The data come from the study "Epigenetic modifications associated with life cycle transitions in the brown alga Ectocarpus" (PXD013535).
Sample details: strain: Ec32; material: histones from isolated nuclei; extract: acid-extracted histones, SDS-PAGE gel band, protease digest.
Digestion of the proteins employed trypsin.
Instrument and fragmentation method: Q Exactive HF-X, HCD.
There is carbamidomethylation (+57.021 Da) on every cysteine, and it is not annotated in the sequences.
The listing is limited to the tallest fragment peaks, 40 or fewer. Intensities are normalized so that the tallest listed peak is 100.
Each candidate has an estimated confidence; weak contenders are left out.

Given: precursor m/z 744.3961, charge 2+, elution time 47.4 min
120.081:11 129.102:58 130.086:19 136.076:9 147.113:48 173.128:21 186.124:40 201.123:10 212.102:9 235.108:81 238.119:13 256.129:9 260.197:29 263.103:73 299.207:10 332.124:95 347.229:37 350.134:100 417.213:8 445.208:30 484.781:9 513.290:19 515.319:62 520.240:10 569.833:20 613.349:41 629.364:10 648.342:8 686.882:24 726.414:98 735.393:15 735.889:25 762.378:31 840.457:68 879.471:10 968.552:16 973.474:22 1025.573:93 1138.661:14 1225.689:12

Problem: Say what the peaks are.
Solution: 120.081: imm(F), 129.102: y1-H2O, 130.086: y1-NH3, 147.113: y1, 173.128: int SI-CO, 186.124: int GK, 201.123: int SI, 212.102: int NP, 235.108: a2, 238.119: int PAS-H2O, 256.129: int PAS, 260.197: y2, 263.103: b2, 299.207: int IGK, 332.124: b3-H2O, 347.229: y3, 350.134: b3, 445.208: b4-H2O, 484.781: y9^2, 513.290: y10^2, 515.319: y5, 520.240: b5, 569.833: y11^2, 613.349: y12^2, 629.364: y6, 648.342: b6, 686.882: y13^2, 726.414: y7, 735.393: parent-H2O^2, 735.889: parent-NH3^2, 762.378: b7, 840.457: y8, 968.552: y9, 973.474: b9, 1025.573: y10, 1138.661: y11, 1225.689: y12

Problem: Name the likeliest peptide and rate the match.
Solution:
- DFSIGKNPNPASIK, probability 99%

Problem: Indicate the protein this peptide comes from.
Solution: Photosystem I reaction center subunit II (psaD, D1J785), residues 117 to 130.

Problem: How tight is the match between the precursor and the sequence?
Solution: The calculated m/z comes out at 744.3963, for an error of -0.2 ppm.

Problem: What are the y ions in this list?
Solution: y1, y2, y3, y5, y6, y7, y8, y9, y10, y11, y12 and y13.

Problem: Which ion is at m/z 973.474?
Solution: The peak at m/z 973.474 is assigned to b9, which represents the first 9 residues (DFSIGKNPN), charge 1+.